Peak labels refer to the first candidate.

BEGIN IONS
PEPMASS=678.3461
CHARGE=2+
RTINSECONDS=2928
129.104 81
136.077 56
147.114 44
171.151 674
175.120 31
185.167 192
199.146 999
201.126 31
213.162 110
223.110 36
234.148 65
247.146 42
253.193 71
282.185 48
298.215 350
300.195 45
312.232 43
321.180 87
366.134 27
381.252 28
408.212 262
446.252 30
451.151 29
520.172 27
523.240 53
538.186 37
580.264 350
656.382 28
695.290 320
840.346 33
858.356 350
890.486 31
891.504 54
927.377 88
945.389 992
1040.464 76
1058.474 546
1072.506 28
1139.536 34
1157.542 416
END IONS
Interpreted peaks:
y1 147.114
y2 234.148
y3 321.180
y4 408.212
y5 523.240
y6 580.264
y7 695.290
y8 858.356
y9 945.389
y10 1058.474
y11 1157.542
b2 199.146
b3 298.215
y1-H2O 129.104
y8-H2O 840.346
y9-H2O 927.377
y10-H2O 1040.464
y11-H2O 1139.536
a2 171.151
int(VL-CO) 185.167
int(LS) 201.126
int(VL) 213.162
int(VLS-H2O) 282.185
int(VLS) 300.195
int(VVL) 312.232
int(SYN(+0.98)) 366.134
int(YN(+0.98)GD) 451.151
imm. Y 136.077
Proposed sequence: VVVLSYN(+0.98)GDSSSK
Estimated confidence: confident
PTMs: deamidation on N7
Theoretical neutral mass: 1354.6616 Da
Error: +11.8 ppm
Explained intensity: 94%
Cleavages seen: 11 of 12
Precursor neutral mass: 1354.678 Da
Order not fixed by the main ion series: none

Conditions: Peptides were generated by digestion with trypsin. The fragmentation method was HCD, and the measurements were made on Orbitrap Fusion Lumos.